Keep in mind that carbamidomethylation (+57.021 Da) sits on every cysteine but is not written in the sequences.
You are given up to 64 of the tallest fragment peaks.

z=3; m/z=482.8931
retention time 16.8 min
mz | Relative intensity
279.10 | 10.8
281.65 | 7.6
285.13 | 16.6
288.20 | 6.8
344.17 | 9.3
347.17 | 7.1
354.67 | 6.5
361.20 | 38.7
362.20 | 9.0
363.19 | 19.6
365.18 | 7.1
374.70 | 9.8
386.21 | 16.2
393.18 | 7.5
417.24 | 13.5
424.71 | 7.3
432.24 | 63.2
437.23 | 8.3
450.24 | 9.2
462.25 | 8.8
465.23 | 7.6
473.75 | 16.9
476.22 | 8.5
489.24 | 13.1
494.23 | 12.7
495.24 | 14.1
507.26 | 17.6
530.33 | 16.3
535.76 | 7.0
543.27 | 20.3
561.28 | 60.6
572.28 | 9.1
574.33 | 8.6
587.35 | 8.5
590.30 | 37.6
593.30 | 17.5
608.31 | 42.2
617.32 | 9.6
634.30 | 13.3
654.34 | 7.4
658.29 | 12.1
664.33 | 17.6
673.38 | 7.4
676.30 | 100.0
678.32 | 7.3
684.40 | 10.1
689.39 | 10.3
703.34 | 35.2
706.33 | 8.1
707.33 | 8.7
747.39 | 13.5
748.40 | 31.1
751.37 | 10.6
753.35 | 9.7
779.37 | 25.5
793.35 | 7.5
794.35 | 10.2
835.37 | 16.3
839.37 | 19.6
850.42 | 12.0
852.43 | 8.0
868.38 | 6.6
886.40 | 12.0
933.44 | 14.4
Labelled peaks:
int(YD) 279.10
y2-NH3 344.17
y2 361.20
y3 432.24
b4 450.24
b5-H2O 489.24
b5 507.26
y4-H2O 543.27
y4 561.28
b6-H2O 590.30
b6 608.31
y5-H2O 658.29
y5 676.30
y6 839.37
b8-H2O 868.38
b8 886.40
Possible peptides: {"KSYAGTYDEAWR": "99%"}
PTMs: none
Calculated mass: 1445.6575 Da
Precursor mass error: -0.0 ppm
Share of listed intensity explained: 45%
Cleavages seen: 7 of 11
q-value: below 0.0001
From protein: DUF2169 domain-containing protein (MXAN_2096, Q1DAJ9)
Observed mass: 1445.657 Da
Residues the ladder does not order: K1-A4, W11-R12

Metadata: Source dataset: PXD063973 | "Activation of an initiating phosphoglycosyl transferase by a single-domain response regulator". The sample comes from Myxococcus xanthus DK 1622. The protein sample was treated with trypsin for digestion. Spectra from Orbitrap Exploris 480, fragmentation method HCD.